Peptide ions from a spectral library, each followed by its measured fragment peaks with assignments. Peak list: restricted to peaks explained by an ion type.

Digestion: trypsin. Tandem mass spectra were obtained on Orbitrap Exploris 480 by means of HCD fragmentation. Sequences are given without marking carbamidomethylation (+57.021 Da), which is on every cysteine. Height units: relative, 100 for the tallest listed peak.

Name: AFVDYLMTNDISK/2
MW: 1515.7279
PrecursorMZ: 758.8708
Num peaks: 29
120.0807 81 F immonium
129.1022 28 y1-H2O
130.0862 15 y1-NH3
136.0756 38 Y immonium
147.1127 29 y1
173.1284 14 int. IS-CO
191.1179 100 a2
201.1235 15 int. IS
215.1032 8 int. VD
219.1130 82 b2
229.1184 8 int. DI
234.1452 17 y2
279.0980 10 int. DY
318.1812 8 b3
331.1247 13 int. TND
347.2292 9 y3
362.1715 11 int. FVD
378.1660 11 int. VDY
392.1821 18 int. DYL
433.2085 13 b4
462.1654 18 int. MTND
462.2558 10 y4
576.2996 16 y5
677.3463 37 y6
808.3866 56 y7
921.4715 38 y8
1084.5321 23 y9
1199.5619 39 y10
1298.6287 14 y11
Probability: 99%

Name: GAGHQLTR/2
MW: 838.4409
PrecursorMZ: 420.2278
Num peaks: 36
110.0712 48 H immonium
112.0869 3 R-NH3 immonium
129.0658 17 b2
158.0924 5 a3
167.0927 20 int. GH-CO
175.1189 24 y1
186.0872 3 b3
195.0877 25 int. GH
242.1503 1 int. QL
259.1405 7 y2-NH3
266.1251 8 int. HQ
276.1671 14 y2
295.1515 25 a4
305.1360 2 b4-H2O
323.1465 18 b4
327.6878 53 y5(2+)
347.6850 6 y6-NH3(2+)
356.1988 30 y6(2+)
383.2056 2 y7-NH3(2+)
389.2505 36 y3
391.7170 11 y7(2+)
411.2220 4 p-H2O(2+)
411.7154 8 p-NH3(2+)
434.1768 1 b5-NH3
436.2305 2 int. GHQL
451.2043 6 b5
499.2986 11 y4-H2O
500.2809 15 y4-NH3
517.3090 100 y4
564.2903 4 b6
637.3403 2 y5-NH3
647.3250 1 b7-H2O
654.3677 18 y5
665.3358 2 b7
694.3647 2 y6-NH3
711.3892 32 y6
Probability: 99%

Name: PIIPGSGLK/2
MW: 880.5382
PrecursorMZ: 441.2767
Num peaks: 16
129.1022 16 y1-H2O
130.0861 10 y1-NH3
147.1127 13 y1
183.1492 83 a2
211.1442 75 b2
299.1353 7 int. PGSG
317.2188 4 y3
324.2278 5 b3
404.2493 5 y4
412.2194 13 int. PGSGL
461.2713 8 y5
540.3146 8 y6-H2O
558.3243 100 y6
653.3975 5 y7-H2O
671.4082 37 y7
784.4925 10 y8
Probability: 99%